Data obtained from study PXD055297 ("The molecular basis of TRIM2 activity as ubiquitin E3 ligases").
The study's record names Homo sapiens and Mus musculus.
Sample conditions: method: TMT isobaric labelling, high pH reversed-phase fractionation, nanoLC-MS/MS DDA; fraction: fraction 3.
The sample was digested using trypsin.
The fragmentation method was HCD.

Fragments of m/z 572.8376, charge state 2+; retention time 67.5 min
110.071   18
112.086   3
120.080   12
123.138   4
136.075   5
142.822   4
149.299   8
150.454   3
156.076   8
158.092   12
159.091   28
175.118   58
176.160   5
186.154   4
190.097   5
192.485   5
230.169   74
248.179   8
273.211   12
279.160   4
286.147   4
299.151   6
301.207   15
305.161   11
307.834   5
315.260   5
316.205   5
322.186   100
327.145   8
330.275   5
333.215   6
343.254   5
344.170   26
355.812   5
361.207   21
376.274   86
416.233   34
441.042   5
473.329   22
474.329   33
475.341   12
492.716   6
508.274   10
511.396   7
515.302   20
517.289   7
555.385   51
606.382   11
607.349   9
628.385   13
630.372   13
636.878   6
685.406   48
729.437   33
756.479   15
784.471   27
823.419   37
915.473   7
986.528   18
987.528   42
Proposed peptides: {"[TMT6plex]-ADVLGVWR": 0.99}
Elemental formula: C50[13C]4H86N13[15N]O13 | Theoretical neutral mass: 1143.6603 Da | Explained intensity: 41% | Backbone bonds with an ion: 7 of 7 | Stretches of unproven order: none
Peak annotations:
175.12 y1
517.29 y4
630.37 y5
729.44 y6
301.21 b1
416.23 b2
515.30 b3
628.39 b4
685.41 b5
784.47 b6
158.09 y1-NH3
344.17 y2-NH3
273.21 a1
756.48 a6
112.09 R-NH3 immonium
159.09 W immonium
230.17 cleaved tag